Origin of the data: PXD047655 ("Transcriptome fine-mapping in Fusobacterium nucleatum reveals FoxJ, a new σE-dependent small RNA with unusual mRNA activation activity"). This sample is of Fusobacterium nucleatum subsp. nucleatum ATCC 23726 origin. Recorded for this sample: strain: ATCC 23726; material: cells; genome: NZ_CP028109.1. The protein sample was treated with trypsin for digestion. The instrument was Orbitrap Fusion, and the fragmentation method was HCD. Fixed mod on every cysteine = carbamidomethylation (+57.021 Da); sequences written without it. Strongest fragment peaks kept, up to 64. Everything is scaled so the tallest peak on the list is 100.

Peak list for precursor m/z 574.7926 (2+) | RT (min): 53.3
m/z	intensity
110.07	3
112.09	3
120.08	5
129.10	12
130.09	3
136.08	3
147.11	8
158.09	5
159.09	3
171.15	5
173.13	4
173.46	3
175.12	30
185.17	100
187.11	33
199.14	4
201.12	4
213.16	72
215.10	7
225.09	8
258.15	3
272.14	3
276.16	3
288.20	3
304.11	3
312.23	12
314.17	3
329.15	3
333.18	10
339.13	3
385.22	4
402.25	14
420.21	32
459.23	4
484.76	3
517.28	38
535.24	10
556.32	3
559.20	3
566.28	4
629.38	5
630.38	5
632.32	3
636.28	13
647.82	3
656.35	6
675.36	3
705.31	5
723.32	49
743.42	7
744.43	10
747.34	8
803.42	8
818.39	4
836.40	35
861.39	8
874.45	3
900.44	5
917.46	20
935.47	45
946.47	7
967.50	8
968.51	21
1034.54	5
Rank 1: DVNFRDNIR
Chance of being right: 99%
PTMs: none
Explained intensity: 22%
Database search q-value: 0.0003
Protein's organism: Fusobacterium nucleatum
Observed mass: 1147.571 Da
Order not shown by the fragments: D1-V2, F4-R5
Peak annotations:
110.07	3	none
112.09	3	immonium R-NH3
120.08	5	immonium F
129.10	12	none
130.09	3	none
136.08	3	none
147.11	8	none
158.09	5	y1-NH3+
159.09	3	none
171.15	5	none
173.13	4	none
173.46	3	none
175.12	30	y1+
185.17	100	none
187.11	33	a2+
199.14	4	none
201.12	4	none
213.16	72	none
215.10	7	b2+
225.09	8	none
258.15	3	none
272.14	3	none
276.16	3	none
288.20	3	y2+
304.11	3	none
312.23	12	none
314.17	3	none
329.15	3	b3+
333.18	10	none
339.13	3	none
385.22	4	y3-NH3+
402.25	14	y3+
420.21	32	none
459.23	4	y7-NH3++
484.76	3	none
517.28	38	none
535.24	10	none
556.32	3	none
559.20	3	none
566.28	4	precursor-NH3++
629.38	5	none
630.38	5	none
632.32	3	b5+
636.28	13	none
647.82	3	none
656.35	6	y5-NH3+
675.36	3	none
705.31	5	none
723.32	49	none
743.42	7	none
744.43	10	none
747.34	8	b6+
803.42	8	y6-NH3+
818.39	4	none
836.40	35	none
861.39	8	b7+
874.45	3	none
900.44	5	none
917.46	20	y7-NH3+
935.47	45	none
946.47	7	none
967.50	8	none
968.51	21	none
1034.54	5	none
Likely co-fragmented peptide: IVVLSTDSGEK, charge 2, m/z 574.31; its peaks: y1+ 147.11, b2+ 213.16, y2+ 276.16, b3+ 312.23, y3+ 333.18, y4+ 420.21, y5+ 535.24, y6+ 636.28, y7+ 723.32, y8+ 836.40, y9+ 935.47, y10+ 1034.54